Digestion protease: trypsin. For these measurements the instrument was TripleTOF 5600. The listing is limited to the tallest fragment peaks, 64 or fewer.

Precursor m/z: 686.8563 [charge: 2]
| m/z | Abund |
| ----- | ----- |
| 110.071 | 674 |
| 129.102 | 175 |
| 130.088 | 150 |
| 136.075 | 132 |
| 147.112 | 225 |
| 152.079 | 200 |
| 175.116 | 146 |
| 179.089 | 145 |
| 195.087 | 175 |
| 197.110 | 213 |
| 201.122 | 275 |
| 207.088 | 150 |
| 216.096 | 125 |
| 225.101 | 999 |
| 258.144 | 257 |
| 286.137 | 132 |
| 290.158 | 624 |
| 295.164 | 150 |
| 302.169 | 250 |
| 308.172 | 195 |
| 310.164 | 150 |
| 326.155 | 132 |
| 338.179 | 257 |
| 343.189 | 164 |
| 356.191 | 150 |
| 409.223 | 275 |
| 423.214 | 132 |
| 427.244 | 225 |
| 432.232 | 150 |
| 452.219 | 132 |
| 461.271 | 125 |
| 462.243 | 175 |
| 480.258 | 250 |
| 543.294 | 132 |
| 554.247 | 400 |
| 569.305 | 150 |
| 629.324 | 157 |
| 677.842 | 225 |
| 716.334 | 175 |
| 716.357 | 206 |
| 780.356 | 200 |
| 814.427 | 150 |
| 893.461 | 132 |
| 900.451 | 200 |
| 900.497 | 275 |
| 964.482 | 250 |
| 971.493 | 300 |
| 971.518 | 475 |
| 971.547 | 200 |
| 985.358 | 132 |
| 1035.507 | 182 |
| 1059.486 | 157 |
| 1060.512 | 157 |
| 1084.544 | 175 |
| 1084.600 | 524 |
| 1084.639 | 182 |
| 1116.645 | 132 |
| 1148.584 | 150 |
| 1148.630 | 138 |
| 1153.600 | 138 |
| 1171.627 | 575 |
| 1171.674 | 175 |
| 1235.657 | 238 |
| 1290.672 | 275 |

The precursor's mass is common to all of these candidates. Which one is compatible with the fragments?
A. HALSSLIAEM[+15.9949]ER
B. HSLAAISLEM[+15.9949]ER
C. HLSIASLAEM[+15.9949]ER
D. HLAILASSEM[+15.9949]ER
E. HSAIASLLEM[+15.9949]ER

B (HSLAAISLEM[+15.9949]ER). The b and y ions that match come to 3 for A, 9 for B, 3 for C, 1 for D and 6 for E.

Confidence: 90%
Annotation: 110.07 -> immonium H, 175.12 -> y1, 207.09 -> b2-H2O, 225.10 -> b2, 338.18 -> b3, 409.22 -> b4, 462.24 -> b5-H2O, 480.26 -> b5, 629.32 -> y5-CH4SO, 677.84 -> p-H2O^2, 716.36 -> y6-CH4SO, 780.36 -> y6, 964.48 -> y8, 971.52 -> y9-CH4SO, 1035.51 -> y9, 1084.60 -> y10-CH4SO, 1148.58 -> y10, 1171.63 -> y11-CH4SO